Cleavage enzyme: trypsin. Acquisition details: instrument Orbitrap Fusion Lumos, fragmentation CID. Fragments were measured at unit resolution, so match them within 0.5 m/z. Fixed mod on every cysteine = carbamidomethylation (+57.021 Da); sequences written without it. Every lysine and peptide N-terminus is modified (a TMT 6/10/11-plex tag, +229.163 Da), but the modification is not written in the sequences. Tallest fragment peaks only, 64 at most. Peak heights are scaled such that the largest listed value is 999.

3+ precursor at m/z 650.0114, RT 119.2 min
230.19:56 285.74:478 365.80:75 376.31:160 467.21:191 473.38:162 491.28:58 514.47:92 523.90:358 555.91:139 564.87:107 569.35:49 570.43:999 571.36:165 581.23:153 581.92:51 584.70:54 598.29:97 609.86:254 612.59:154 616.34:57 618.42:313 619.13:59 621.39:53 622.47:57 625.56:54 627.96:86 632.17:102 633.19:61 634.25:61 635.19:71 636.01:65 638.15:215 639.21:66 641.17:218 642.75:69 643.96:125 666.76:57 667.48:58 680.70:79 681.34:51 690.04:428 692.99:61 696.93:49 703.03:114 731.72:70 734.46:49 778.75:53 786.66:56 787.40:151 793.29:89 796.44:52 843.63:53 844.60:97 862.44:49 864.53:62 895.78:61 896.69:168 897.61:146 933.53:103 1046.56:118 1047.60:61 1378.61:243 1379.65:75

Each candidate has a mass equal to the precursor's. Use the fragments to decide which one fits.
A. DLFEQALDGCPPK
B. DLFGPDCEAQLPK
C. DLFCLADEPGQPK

The answer is DLFEQALDGCPPK, option A.

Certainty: secure, 99%
Fragment matches:
285.74: y3^2
365.80: y4^2
376.31: y1
467.21: b6^2
473.38: y2
523.90: b7^2
570.43: y3
571.36: y3 M+1
581.23: b8^2
609.86: b9^2
643.96: parent-H2O^3
690.04: b10^2
734.46: b4
787.40: y5
862.44: b5
933.53: b6
1046.56: b7
1047.60: b7 M+1
1378.61: b10
1379.65: b10 M+1